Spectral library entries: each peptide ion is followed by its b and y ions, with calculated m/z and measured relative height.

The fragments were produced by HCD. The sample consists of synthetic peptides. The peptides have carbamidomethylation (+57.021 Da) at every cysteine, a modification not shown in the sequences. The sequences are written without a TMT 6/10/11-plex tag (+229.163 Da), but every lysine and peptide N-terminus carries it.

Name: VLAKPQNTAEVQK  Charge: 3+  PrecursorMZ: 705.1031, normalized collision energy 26
```text
329.239 32 "b1"
376.276 21 "y1"
435.812 100 "b4²⁺"
442.323 19 "b2"
504.334 32 "y2"
513.360 14 "b3"
548.368 22 "b6²⁺"
603.403 31 "y3"
605.390 27 "b7²⁺"
622.346 17 "y9²⁺"
655.913 40 "b8²⁺"
691.432 51 "b9²⁺"
732.445 27 "y4"
755.953 69 "b10²⁺"
800.975 28 "y10²⁺"
803.482 25 "y5"
805.488 51 "b11²⁺"
836.493 41 "y11²⁺"
869.517 21 "b12²⁺"
870.618 11 "b4"
893.035 75 "y12²⁺"
904.530 18 "y6"
1018.573 12 "y7"
1243.684 40 "y9"
```

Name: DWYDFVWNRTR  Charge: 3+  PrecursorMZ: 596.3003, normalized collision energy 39
```text
175.119 19 "y1"
216.638 2 "y3²⁺"
273.659 2 "y4²⁺"
276.167 7 "y2"
345.197 21 "b1"
366.699 8 "y5²⁺"
416.233 6 "y6²⁺"
432.268 2 "y3"
489.767 100 "y7²⁺"
531.276 16 "b2"
546.311 4 "y4"
547.281 3 "y8²⁺"
628.812 3 "y9²⁺"
694.340 10 "b3"
721.852 20 "y10²⁺"
732.390 9 "y5"
756.367 3 "b9²⁺"
806.891 3 "b10²⁺"
809.367 79 "b4"
831.458 1 "y6"
956.435 15 "b5"
1055.504 5 "b6"
```

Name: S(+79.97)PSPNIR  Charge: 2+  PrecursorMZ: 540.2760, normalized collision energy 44
```text
175.119 100 "y1"
288.203 12 "y2"
397.169 38 "b1"
402.246 3 "y3"
499.299 46 "y4"
581.253 6 "b3"
586.331 17 "y5"
683.383 86 "y6"
792.349 9 "b5"
```

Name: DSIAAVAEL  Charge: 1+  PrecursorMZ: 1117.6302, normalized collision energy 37
```text
345.197 29 "b1"
432.229 66 "b2"
545.313 55 "b3"
616.350 100 "b4"
686.408 2 "y7"
687.387 86 "b5"
786.456 23 "b6"
857.493 9 "b7"
986.536 3 "b8"
```

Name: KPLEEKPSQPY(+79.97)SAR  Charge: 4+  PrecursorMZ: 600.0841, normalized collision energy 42
```text
175.119 100 "y1"
246.156 8 "y2"
294.218 86 "b1²⁺"
333.188 10 "y3"
337.139 14 "y5²⁺"
342.744 5 "b2²⁺"
399.286 11 "b3²⁺"
463.807 24 "b4²⁺"
471.641 40 "b6³⁺"
493.211 5 "y8²⁺"
528.329 29 "b5²⁺"
533.002 22 "b8³⁺"
575.689 58 "b9³⁺"
587.428 41 "b1"
671.840 11 "y9²⁺"
673.271 83 "y5"
689.049 6 "b11³⁺"
706.958 19 "b6²⁺"
718.060 6 "b12³⁺"
741.739 21 "b13³⁺"
863.029 8 "b9²⁺"
905.951 41 "y13²⁺"
985.414 58 "y8"
```

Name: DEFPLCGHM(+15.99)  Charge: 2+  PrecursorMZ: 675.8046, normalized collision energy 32
```text
166.053 18 "y1"
303.112 22 "y2"
345.197 12 "b1"
360.134 12 "y3"
474.240 26 "b2"
520.164 10 "y4"
621.308 100 "b3"
718.361 17 "b4"
730.301 14 "y6"
831.445 57 "b5"
991.476 53 "b6"
1048.497 96 "b7"
```

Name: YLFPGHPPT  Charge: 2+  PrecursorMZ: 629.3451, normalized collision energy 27
```text
217.118 10 "y2"
314.171 100 "y3"
393.234 3 "b1"
451.230 1 "y4"
472.763 23 "b6²⁺"
506.318 5 "b2"
521.290 8 "b7²⁺"
605.304 2 "y6"
653.386 20 "b3"
807.460 16 "b5"
944.519 91 "b6"
```